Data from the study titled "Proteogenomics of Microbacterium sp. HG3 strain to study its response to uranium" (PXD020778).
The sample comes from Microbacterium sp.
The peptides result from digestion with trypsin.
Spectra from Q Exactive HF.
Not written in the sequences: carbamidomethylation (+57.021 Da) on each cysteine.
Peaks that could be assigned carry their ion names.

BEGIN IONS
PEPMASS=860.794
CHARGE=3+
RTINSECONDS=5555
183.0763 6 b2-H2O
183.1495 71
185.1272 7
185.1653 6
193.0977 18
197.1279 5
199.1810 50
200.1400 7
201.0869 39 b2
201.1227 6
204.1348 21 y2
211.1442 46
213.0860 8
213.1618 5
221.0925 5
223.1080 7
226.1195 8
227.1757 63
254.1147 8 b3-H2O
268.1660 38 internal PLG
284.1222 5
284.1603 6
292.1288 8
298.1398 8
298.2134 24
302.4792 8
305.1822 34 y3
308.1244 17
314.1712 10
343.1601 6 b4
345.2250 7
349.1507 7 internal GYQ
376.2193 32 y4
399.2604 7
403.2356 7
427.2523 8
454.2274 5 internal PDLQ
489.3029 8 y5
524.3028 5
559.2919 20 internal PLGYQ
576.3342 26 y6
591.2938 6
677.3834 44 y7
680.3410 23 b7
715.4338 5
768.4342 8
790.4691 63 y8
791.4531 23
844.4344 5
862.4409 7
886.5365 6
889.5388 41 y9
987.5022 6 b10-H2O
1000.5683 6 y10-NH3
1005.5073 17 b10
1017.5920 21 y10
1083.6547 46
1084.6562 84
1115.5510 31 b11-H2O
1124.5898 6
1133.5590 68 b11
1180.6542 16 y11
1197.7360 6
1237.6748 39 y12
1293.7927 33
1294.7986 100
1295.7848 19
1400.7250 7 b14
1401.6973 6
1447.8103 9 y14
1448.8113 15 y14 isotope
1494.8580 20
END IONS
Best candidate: EAAATVHPDLQPLGYQVLTSIATGK
Confidence: high, 99%
Other possibilities: nothing close
Matched intensity: 45% | Cleavages seen: 16 of 24 | Residues the ladder does not order: E1-A2, T5-H7, P8-L10, P12-L13, G24-K25
Probably mixed in: IIAEPLPTGLGTLVAVR [z=2] - b2 = 227.1757; b3 = 298.2134; y3 = 345.2250; b4 = 427.2523; y11 = 1083.6547; y13 = 1293.7927